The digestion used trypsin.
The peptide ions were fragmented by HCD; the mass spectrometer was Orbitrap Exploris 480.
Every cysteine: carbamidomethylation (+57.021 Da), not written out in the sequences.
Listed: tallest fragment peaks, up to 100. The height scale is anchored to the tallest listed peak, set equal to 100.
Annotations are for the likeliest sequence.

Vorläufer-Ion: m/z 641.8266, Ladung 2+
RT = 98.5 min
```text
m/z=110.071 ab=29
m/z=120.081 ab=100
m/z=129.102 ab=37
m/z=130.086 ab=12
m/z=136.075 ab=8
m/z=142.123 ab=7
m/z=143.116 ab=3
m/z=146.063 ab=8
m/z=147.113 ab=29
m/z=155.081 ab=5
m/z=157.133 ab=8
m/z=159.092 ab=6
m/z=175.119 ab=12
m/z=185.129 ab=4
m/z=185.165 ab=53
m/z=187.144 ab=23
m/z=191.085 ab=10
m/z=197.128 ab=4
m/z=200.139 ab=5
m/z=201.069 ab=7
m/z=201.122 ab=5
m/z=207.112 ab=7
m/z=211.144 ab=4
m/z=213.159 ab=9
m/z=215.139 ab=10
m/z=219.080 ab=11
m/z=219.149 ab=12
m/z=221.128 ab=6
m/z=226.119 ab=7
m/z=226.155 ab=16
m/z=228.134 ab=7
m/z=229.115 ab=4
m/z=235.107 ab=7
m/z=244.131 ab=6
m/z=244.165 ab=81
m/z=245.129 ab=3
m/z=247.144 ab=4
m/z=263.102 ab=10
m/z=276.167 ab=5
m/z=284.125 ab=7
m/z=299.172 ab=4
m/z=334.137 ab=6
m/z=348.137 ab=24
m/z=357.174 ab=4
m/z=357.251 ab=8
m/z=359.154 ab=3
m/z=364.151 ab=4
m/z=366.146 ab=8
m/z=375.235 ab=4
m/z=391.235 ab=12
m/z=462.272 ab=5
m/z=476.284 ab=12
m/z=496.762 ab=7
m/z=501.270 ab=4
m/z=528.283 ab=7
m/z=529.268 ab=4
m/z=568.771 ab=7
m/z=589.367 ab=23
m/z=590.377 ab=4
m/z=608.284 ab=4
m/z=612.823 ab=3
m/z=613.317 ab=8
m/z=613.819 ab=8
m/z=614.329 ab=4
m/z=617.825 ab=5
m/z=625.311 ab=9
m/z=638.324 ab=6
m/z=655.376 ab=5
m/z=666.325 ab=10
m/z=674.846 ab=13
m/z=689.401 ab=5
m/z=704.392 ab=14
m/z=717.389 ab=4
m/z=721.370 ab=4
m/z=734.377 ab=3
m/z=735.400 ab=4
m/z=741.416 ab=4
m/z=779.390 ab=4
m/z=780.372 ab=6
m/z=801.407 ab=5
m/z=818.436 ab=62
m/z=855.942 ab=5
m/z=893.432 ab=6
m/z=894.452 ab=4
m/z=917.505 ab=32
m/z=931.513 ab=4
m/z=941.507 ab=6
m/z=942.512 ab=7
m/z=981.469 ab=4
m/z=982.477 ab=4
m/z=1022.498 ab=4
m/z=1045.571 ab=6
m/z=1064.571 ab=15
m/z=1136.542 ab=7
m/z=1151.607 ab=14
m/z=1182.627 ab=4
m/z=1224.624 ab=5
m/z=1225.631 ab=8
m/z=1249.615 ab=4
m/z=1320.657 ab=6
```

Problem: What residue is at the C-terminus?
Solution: R, that is, arginine.

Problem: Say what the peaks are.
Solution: 175.12: y1 +R, 276.17: y2 +T, 375.24: y3 +V, 476.28: y4 +T, 589.37: y5 +L, 704.39: y6 +D, 818.44: y7 +N, 917.51: y8 +V, 1064.57: y9 +F, 1151.61: y10 +S, 219.08: b2 +MS, 366.15: b3 +F, 801.41: y7-NH3, 201.07: b2-H2O, 348.14: b3-H2O, 191.09: a2, 120.08: F immonium

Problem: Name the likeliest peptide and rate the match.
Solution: MSFVNDLTVTR
P(correct): 99%
Probably mixed in: VIDKDGIHNLENIAFPK (3+), giving 147.11: y1, 213.16: b2, 244.17: y2, 391.24: y3, 462.27: y4, 689.40: y6, 741.42: b7, 1045.57: y9, 1182.63: y10